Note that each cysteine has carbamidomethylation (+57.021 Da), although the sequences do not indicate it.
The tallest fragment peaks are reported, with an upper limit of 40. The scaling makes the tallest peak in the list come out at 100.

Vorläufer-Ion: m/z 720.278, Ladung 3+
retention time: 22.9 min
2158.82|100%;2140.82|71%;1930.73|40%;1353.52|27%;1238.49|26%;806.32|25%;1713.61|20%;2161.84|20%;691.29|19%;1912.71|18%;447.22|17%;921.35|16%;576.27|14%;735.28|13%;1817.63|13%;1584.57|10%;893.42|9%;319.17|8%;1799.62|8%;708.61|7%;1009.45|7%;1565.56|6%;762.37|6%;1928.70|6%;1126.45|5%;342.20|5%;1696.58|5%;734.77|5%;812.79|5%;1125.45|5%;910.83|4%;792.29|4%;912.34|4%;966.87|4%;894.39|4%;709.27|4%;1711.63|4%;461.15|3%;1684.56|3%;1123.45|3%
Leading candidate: DLLGHPEMDDDDDDEQSGR (0.99)
Mods: none
Chemical formula: C84H127N25O40S
Theoretical neutral mass: 2157.8393 Da
Intensity explained: 65%
Bonds covered: 11 of 18
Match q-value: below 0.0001
Protein match: Protein phosphatase inhibitor 2 (PDIGIT_LOCUS3041, A0A9W4U6N6)
Location: 312-330
Residues the ladder does not order: D1-L2, G4-E7, S17-R19
Explained peaks:
m/z 319.17: y_3
m/z 447.22: y_4
m/z 576.27: y_5
m/z 691.29: y_6
m/z 806.32: y_7
m/z 921.35: y_8
m/z 1817.63: y_16
m/z 1930.73: y_17
m/z 342.20: b_3
m/z 762.37: b_7
m/z 893.42: b_8
m/z 1123.45: b_10
m/z 1238.49: b_11
m/z 1353.52: b_12
m/z 734.77: b_13++
m/z 792.29: b_14++
m/z 1799.62: y_16-H2O
m/z 1912.71: y_17-H2O
m/z 1565.56: b_14-H2O
m/z 912.34: b_16-NH3++
m/z 2158.82: p

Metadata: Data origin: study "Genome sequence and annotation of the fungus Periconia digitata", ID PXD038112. The sample material stems from Periconia digitata. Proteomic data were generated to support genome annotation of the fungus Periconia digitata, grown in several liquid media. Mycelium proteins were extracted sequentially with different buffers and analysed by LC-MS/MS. Sample conditions: strain: Y3 (CNCM I-4278); material: mycelium. The digest was prepared with trypsin. Instrument of acquisition: timsTOF Pro.